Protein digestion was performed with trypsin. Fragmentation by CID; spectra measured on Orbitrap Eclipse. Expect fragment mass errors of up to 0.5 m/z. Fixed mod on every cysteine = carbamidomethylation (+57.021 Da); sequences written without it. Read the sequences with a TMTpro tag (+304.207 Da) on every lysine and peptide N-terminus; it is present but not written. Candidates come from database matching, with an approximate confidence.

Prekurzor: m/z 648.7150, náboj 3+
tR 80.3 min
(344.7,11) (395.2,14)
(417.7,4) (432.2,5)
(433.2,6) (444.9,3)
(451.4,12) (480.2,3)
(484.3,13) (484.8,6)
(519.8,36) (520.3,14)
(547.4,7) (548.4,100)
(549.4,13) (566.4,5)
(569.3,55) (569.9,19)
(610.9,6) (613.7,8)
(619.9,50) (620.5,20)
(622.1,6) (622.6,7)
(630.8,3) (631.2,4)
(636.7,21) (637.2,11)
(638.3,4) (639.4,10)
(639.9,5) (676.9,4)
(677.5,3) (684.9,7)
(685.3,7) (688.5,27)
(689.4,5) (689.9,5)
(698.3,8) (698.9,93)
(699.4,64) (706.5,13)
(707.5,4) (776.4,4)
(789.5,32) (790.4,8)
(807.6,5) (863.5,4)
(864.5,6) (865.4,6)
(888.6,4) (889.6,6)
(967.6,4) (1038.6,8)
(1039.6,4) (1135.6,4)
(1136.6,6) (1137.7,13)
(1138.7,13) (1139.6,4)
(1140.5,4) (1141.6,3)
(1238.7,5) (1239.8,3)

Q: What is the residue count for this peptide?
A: 13 residues.

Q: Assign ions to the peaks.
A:
- 548.4: y2
- 698.9: b11++
- 569.3: b8++
- 619.9: b9++
- 519.8: b7++
- 789.5: y5-H2O
- 688.5: y4-H2O
- 549.4: y2 isotope
- 1137.7: b8
- 706.5: y4
- 484.3: b6++
- 451.4: y1
- 639.4: b10-H2O++
- 790.4: y5-H2O isotope
- 1038.6: b7
- 807.6: y5
- 1238.7: b9
- 967.6: b6
- 707.5: y4 isotope
- 1039.6: b7 isotope
- 1239.8: b9 isotope

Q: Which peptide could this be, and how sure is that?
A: GLYTLDAVTGTPK (very strong, 99%)

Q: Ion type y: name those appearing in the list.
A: y1, y2, y4 and y5.

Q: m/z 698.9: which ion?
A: You are looking at b11++ at m/z 698.9, which corresponds to the first 11 residues (GLYTLDAVTGT), charge 2+.

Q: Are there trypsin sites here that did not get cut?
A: None.

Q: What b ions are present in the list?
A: b6, b7, b8, b9 and b11.